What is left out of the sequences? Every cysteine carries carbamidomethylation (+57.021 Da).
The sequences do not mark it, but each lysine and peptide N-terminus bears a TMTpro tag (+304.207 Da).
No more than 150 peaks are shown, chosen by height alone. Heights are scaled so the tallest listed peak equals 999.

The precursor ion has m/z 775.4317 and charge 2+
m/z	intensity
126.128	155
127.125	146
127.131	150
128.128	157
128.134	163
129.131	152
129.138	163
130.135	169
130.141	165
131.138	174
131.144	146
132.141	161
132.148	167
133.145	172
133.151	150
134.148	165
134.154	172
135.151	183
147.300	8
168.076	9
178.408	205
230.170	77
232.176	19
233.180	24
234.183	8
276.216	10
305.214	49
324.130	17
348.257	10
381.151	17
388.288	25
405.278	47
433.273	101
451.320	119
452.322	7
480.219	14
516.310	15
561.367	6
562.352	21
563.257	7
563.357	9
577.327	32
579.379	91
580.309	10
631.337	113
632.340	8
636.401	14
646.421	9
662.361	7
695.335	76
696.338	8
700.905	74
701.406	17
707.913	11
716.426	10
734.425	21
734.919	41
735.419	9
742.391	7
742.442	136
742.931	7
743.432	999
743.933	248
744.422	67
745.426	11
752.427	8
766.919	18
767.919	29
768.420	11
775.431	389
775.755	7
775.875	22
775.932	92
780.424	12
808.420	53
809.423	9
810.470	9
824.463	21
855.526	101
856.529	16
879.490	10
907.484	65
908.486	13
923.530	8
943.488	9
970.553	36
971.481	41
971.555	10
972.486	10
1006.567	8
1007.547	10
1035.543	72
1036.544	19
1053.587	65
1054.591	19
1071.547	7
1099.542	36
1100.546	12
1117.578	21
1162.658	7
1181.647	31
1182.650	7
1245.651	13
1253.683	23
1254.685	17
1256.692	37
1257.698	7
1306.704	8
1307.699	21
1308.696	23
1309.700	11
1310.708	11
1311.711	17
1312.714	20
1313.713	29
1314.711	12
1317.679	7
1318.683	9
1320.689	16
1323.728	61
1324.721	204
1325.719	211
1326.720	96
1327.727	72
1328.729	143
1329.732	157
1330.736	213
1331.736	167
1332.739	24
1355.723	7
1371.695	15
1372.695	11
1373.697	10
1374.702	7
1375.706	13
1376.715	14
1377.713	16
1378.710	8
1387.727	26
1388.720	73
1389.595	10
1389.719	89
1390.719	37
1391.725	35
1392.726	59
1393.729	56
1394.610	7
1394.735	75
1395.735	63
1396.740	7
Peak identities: 451.320 is y1, 579.379 is y2, 742.442 is y3, 855.526 is y4, 970.553 is y5, 1117.578 is y6, 433.273 is b1, 580.309 is b2, 695.335 is b3, 808.420 is b4, 971.481 is b5, 1099.542 is b6, 561.367 is y2-H2O, 562.352 is y2-NH3, 1053.587 is y6-CH4SO, 516.310 is b2-CH4SO, 631.337 is b3-CH4SO, 744.422 is b4-CH4SO, 907.484 is b5-CH4SO, 1035.543 is b6-CH4SO, 405.278 is a1, 780.424 is a4, 943.488 is a5, 1071.547 is a6, 743.432 is prec-CH4SO^2, 766.919 is prec-NH3^2, 775.431 is prec^2, 305.214 is tag ion, 126.128 is reporter ion, 127.125 is reporter ion, 127.131 is reporter ion, 128.128 is reporter ion, 128.134 is reporter ion, 129.131 is reporter ion, 129.138 is reporter ion, 130.135 is reporter ion, 130.141 is reporter ion, 131.138 is reporter ion, 131.144 is reporter ion, 132.141 is reporter ion, 132.148 is reporter ion, 133.145 is reporter ion, 133.151 is reporter ion, 134.148 is reporter ion, 134.154 is reporter ion, 135.151 is reporter ion, 452.322 is y1 13C, 563.357 is y2-NH3 13C, 632.340 is b3-CH4SO 13C, 696.338 is b3 13C, 743.933 is prec-CH4SO^2 13C, 745.426 is b4-CH4SO 13C, 775.932 is prec^2 13C, 809.423 is b4 13C, 856.529 is y4 13C, 908.486 is b5-CH4SO 13C, 971.555 is y5 13C, 972.486 is b5 13C, 1036.544 is b6-CH4SO 13C, 1054.591 is y6-CH4SO 13C, 1100.546 is b6 13C
Hits:
#1 QM[+15.9949]DIYQK (confidence 99%)
Monoisotopic mass: 1548.8467 Da; Mass error: +1.4 ppm; Matched intensity: 66%; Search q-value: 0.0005; Protein match: Transketolase (TKT, P29401); Residues: 198-204; Species: Homo sapiens; Termini: one end was not made by the enzyme; Order taken from the database: none

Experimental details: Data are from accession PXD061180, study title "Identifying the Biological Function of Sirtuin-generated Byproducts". The sample was sourced from Homo sapiens. Sample conditions: strain: HCT116; material: cell lysate; extract: soluble fraction after 48-58 °C heat gradient; multiplexed treatments: water control, O-acetyl-ADP-ribose, ADP-ribose, nicotinamide, NAD, AMP (1 mM each). Proteins were proteolysed with trypsin. Measured on Orbitrap Fusion Lumos (HCD).